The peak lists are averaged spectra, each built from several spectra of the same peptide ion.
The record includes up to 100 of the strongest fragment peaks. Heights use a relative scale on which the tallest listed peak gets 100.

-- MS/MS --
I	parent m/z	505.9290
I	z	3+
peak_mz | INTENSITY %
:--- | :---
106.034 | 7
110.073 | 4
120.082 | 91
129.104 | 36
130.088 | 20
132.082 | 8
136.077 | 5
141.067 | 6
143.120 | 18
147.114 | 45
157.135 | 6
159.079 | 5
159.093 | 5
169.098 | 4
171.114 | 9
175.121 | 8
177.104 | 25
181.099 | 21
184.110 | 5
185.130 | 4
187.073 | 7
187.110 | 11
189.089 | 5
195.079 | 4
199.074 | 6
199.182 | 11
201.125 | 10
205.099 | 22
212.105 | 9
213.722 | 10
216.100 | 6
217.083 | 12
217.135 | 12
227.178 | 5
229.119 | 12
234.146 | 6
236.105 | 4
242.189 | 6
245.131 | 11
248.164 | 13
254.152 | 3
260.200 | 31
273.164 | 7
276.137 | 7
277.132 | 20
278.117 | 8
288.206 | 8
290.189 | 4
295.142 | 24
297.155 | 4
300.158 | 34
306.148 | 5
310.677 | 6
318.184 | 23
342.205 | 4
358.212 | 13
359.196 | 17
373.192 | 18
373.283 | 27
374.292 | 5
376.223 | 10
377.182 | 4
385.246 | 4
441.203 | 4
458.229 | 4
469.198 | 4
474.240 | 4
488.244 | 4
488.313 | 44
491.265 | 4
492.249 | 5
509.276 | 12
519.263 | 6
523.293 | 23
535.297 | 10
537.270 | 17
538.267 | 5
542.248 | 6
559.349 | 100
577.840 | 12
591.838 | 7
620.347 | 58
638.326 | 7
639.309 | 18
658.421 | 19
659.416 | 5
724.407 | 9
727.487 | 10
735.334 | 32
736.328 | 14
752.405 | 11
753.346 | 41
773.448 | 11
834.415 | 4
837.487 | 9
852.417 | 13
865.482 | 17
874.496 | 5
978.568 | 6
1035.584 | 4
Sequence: NPM[Carbamidomethyl]ELTDVADLLK, probability 75%; or NPME[Carbamidomethyl]LTDVADLLK, probability 15%; or [Carbamidomethyl]-NPMELTDVADLLK, probability 10%
Taxon: Escherichia coli
Peak assignments for the first candidate: y1-18 = 129.104, y1-17 = 130.088, y1 = 147.114, a2 = 184.110, b2-17 = 195.079, b2 = 212.105, y2-18 = 242.189, y2 = 260.200, internal ADL = 300.158, internal DLL = 342.205, y3 = 373.283, y3+i = 374.292, y4 = 488.313, y5 = 559.349, y6 = 658.421, y6+i = 659.416, y7 = 773.448, y8 = 874.496

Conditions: Species sampled: Escherichia coli. Precursors were fragmented using HCD.